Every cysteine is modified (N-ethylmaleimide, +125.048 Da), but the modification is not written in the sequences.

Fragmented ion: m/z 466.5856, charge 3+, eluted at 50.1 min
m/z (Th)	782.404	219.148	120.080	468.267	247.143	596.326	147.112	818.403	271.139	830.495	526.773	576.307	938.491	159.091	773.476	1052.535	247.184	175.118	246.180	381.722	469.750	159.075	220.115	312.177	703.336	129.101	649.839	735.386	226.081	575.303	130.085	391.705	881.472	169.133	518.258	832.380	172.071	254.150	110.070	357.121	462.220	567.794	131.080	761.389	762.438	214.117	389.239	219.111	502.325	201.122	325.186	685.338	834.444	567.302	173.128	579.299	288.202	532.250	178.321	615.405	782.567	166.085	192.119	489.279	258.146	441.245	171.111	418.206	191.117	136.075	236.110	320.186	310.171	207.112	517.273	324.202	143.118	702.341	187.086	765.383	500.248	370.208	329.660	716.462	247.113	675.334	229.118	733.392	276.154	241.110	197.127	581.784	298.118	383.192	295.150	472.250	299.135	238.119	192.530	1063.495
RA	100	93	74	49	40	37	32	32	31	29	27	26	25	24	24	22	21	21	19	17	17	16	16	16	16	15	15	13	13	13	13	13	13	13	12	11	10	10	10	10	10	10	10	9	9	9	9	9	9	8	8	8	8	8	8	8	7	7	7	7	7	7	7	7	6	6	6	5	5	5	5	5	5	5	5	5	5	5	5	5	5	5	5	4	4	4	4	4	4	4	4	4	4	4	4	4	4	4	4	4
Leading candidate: VFVNGVWQGVHR
Est. probability: 99%
Calculated mass: 1396.7364 Da; Precursor error: -1.0 ppm; Explained intensity: 54%; Backbone bonds with an ion: 10 of 11; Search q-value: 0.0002; Precursor neutral mass: 1396.735 Da
Identified fragments: 175.118 y1 | 312.177 y2 | 468.267 y4 | 596.326 y5 | 782.404 y6 | 391.705 y6^2 | 881.472 y7 | 938.491 y8 | 469.750 y8^2 | 1052.535 y9 | 526.773 y9^2 | 576.307 y10^2 | 649.839 y11^2 | 247.143 b2 | 517.273 b5 | 295.150 y2-NH3 | 579.299 y5-NH3 | 765.383 y6-NH3 | 383.192 y6-NH3^2 | 518.258 y9-NH3^2 | 567.794 y10-NH3^2 | 500.248 b5-NH3 | 219.148 a2 | 489.279 a5 | 172.071 int NG | 214.117 int VN | 271.139 int VNG | 370.208 int VNGV | 418.206 int FVNG | 110.070 imm. H | 120.080 imm. F | 159.091 imm. W

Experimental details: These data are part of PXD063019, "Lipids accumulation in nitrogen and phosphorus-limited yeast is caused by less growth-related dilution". Species in the dataset: Yarrowia lipolytica and Rhodotorula toruloides. Sample conditions: strain: IFO0880; material: cells; method: label-free data-dependent acquisition, Orbitrap Fusion Lumos. Cleavage enzyme: trypsin. Precursors were fragmented using HCD.